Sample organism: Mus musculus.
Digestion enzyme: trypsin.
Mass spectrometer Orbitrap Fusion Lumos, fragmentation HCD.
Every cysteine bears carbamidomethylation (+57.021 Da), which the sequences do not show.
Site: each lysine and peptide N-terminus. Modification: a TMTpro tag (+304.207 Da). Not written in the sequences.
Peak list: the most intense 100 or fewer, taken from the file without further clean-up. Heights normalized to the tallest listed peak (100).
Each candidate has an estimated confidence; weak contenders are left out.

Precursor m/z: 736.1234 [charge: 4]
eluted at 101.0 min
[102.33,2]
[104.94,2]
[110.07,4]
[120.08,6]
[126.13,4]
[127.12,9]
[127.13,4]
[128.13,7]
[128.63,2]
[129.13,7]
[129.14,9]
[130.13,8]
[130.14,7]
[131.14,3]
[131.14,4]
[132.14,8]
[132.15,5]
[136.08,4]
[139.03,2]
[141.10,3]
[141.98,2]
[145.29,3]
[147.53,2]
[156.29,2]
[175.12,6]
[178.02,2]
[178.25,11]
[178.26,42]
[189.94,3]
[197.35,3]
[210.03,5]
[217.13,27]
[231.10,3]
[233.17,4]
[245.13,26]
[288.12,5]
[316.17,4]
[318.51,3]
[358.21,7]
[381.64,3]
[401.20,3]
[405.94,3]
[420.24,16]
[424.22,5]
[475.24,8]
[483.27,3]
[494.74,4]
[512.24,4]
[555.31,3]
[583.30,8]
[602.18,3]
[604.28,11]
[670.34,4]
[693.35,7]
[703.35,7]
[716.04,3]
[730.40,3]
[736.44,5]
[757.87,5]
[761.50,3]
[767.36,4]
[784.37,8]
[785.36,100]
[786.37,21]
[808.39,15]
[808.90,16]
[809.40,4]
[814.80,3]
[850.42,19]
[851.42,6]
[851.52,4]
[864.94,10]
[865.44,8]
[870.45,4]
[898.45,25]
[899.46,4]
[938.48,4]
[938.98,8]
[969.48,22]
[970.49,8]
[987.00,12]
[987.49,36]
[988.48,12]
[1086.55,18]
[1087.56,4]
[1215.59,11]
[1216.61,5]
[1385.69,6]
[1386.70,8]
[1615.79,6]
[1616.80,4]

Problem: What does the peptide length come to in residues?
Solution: Peptide length = 22 residues.

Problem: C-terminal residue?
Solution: Arginine, i.e. R.

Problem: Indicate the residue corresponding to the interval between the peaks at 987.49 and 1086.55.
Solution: Observed difference: 99.06. Matching residue: valine (V). Residue mass: 99.07.

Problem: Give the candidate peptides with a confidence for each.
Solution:
#1 DYSDLAPFITEGLEVHFVEHYR (firm)

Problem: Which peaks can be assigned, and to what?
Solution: b4 (785.36); y7 (987.49); int(PF-28) (217.13); int(PF) (245.13); b5 (898.45); b6 (969.48); b4 isotope (786.37); y6 (850.42); y8 (1086.55); y13^2 isotope (808.90); b1 (420.24); y13^2 (808.39); y16^2 (987.00); y7 isotope (988.48); y4 (604.28); y9 (1215.59); y14^2 (864.94); tag reporter (127.12); tag reporter (129.14); y11 isotope (1386.70); y15^2 isotope (938.98); b2 (583.30); tag reporter (130.13); tag reporter (132.14); b6 isotope (970.49); y14^2 isotope (865.44); y3 (475.24); tag reporter (130.14); tag reporter (129.13); y5 (703.35); int(PFI) (358.21); y11^2 (693.35); tag reporter (128.13); y1 (175.12); y6 isotope (851.42); immonium F (120.08); y11 (1385.69); y13 (1615.79); y12^2 (757.87); tag reporter (132.15); int(TEG) (288.12); tag reporter (131.14); tag reporter (127.13); y15^2 (938.48); a5 (870.45); immonium H (110.07); int(APF) (316.17); y13^2 2nd isotope (809.40); immonium Y (136.08); b4-18 (767.36); b3 (670.34); y13 isotope (1616.80); tag reporter (126.13); b5 isotope (899.46); a2 (555.31); tag reporter (131.14); int(VHFV) (483.27); int(ITEG) (401.20); int(TE) (231.10)

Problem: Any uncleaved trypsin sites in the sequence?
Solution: It has none.

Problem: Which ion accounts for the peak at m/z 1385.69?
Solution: Ion: y11. m/z: 1385.69. Corresponds to the last 11 residues (GLEVHFVEHYR), charge 1+.